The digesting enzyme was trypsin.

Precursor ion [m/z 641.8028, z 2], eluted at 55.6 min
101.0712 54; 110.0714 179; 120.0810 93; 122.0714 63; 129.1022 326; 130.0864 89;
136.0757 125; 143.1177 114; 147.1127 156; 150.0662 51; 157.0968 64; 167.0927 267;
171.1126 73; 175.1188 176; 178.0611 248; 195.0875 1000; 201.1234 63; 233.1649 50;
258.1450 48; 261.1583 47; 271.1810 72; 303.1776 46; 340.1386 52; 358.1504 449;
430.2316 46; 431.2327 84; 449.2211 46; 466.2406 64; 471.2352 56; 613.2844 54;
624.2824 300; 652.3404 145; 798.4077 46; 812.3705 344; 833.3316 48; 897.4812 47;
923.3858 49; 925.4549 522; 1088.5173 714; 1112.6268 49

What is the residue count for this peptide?
It contains 11 residues.

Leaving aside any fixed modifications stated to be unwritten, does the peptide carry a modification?
Yes, modified as follows: carbamidomethylation on C5.

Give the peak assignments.
175.1188 y1 | 303.1776 y3 | 466.2406 y4 | 652.3404 y6 | 812.3705 y7 | 925.4549 y8 | 1088.5173 y9 | 195.0875 b2 | 358.1504 b3 | 471.2352 b4 | 340.1386 b3-H2O | 167.0927 a2 | 110.0714 H immonium | 136.0757 Y immonium

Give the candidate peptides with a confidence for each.
GHYLC[+57.0215]SVYGAR (confidence 0.99)

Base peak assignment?
m/z 195.0875 is identified as b2, representing the first 2 residues (GH), charge 1+.